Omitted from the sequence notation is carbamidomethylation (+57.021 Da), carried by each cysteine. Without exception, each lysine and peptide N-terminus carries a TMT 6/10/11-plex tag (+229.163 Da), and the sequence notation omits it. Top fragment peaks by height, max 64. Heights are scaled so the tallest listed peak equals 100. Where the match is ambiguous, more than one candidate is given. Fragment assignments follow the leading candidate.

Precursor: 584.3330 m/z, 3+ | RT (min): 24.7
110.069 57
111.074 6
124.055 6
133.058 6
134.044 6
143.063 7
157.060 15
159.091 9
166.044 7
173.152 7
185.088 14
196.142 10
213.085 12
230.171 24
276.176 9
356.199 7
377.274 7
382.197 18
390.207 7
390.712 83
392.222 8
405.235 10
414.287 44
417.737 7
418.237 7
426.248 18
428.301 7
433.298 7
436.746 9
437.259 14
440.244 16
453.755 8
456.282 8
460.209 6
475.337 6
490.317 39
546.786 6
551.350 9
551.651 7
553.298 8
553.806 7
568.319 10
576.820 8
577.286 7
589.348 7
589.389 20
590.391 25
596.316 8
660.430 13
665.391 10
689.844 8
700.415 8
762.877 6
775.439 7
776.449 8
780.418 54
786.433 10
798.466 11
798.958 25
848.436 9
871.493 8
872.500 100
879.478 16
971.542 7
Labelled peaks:
mz,ion
490.317,y2 +NK
589.389,y3 +V
660.430,y4 +A
775.439,y5 +D
872.500,y6 +P
414.287,b2 +AL
551.350,b3 +H
276.176,b3++
665.391,b4 +N
780.418,b5 +D
390.712,b5++
879.478,b6 +V
440.244,b6++
382.197,b5-NH3++
213.085,internal-PD
110.069,immonium H
230.171,tag ion
111.074,immonium H isotope
Leading candidate: ALHNDVPDAVNK (confidence 99%)
Modifications: only the fixed ones
Precursor error: -0.4 ppm
Share of listed intensity explained: 56%
Bonds covered: 9 of 11
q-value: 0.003
Protein: BPI/LBP/CETP N-terminal domain protein (HaLaN_04885, A0A699YK95)
Residues: 215-226
Measured neutral mass: 1749.977 Da
Peptide ends: one end was not made by the enzyme
Residues whose order the peaks leave open: A1-L2, N11-K12

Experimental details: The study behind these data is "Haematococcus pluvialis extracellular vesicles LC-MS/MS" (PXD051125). Conditions of this sample: organism: Haematococcus pluvialis; material: extracellular vesicles from culture medium; treatment: high light (350 µmol/m2/s) and sodium acetate (45 mM) stress; extract: exosome protein extraction kit, tryptic peptides; method: TMT labelling, HPLC fractionation, LC-MS/MS. Proteins were proteolysed with trypsin.